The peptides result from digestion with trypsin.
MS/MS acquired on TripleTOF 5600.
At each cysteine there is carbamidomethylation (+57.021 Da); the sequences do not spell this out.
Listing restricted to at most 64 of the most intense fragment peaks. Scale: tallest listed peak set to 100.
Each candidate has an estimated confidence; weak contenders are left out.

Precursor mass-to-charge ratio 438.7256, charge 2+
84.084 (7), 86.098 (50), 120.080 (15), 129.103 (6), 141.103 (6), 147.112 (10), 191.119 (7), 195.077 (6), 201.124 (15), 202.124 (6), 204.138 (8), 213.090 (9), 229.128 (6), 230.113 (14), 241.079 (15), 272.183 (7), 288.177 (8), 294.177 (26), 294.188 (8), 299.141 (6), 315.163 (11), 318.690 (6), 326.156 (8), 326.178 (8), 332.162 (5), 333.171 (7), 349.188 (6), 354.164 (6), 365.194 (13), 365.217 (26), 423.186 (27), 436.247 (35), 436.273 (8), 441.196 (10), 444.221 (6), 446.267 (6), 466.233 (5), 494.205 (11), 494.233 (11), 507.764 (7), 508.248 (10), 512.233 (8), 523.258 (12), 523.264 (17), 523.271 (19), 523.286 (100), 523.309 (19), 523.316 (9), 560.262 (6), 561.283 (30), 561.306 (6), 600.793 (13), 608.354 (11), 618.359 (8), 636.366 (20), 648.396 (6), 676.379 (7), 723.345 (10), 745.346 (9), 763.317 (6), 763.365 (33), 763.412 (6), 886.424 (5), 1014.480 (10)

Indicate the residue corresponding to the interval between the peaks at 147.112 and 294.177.
The residue mass of phenylalanine (F) is 147.068, which matches the gap of 147.065.

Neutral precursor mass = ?
875.437 Da, the result of (m/z minus 1.00728) times 2.

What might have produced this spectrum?
(pyro)-QEISAAFK
Assignment confidence: confident

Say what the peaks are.
147.112 is y1 | 294.177 is y2 | 365.217 is y3 | 523.286 is y5 | 636.366 is y6 | 318.690 is y6++ | 241.079 is b2 | 354.164 is b3 | 441.196 is b4 | 512.233 is b5 | 129.103 is y1-H2O | 618.359 is y6-H2O | 423.186 is b4-H2O | 213.090 is a2 | 201.124 is IS internal | 230.113 is SAA internal | 86.098 is imm L/I | 120.080 is imm F

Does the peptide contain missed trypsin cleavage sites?
No site was missed.

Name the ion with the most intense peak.
Identity of m/z 523.286: y5 - the last 5 residues (SAAFK), charge 1+.

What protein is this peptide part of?
Annexin A5 (ANXA5, P08758), residues 51 to 58.

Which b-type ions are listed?
b2, b3, b4 and b5.